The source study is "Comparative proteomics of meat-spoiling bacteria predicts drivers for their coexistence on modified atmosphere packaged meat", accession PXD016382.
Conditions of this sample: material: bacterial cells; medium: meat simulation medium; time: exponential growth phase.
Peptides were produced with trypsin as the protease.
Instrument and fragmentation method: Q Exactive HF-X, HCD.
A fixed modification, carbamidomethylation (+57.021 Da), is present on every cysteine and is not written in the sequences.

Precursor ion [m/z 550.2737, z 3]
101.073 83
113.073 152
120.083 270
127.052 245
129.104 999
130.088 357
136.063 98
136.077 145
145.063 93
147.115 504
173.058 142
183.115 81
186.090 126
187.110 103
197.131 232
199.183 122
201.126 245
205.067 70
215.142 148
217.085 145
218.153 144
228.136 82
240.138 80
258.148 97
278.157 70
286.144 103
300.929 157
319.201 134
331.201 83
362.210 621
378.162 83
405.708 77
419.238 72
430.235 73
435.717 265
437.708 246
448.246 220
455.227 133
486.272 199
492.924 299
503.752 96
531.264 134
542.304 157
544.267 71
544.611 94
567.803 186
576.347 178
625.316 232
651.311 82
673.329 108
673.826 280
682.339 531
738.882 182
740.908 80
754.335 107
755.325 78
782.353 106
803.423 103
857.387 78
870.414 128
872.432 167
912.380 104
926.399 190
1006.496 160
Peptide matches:
1. GDINDKAN(-nh3)DFKETAK, 0.70
Precursor neutral mass: 1647.799 Da
Explained peaks: [(129.104, "y_1-H2O"), (362.210, "y_6(2+)"), (682.339, "y_12(2+)"), (147.115, "y_1"), (130.088, "y_1-NH3"), (492.924, "y_13(3+)"), (673.826, "y_12-NH3(2+)"), (120.083, "immonium F"), (201.126, "y_2-NH3"), (625.316, "y_11(2+)"), (448.246, "y_4"), (926.399, "b_9"), (567.803, "y_10(2+)"), (738.882, "y_13(2+)"), (576.347, "y_5"), (1006.496, "y_9"), (218.153, "y_2"), (173.058, "b_2"), (319.201, "y_3"), (531.264, "y_14(3+)"), (455.227, "y_12(3+)"), (673.329, "y_12-H2O(2+)"), (286.144, "b_3"), (258.148, "a_3"), (503.752, "y_9(2+)"), (145.063, "a_2"), (228.136, "int(IN)"), (430.235, "y_4-H2O"), (544.267, "precursor-H2O(3+)")]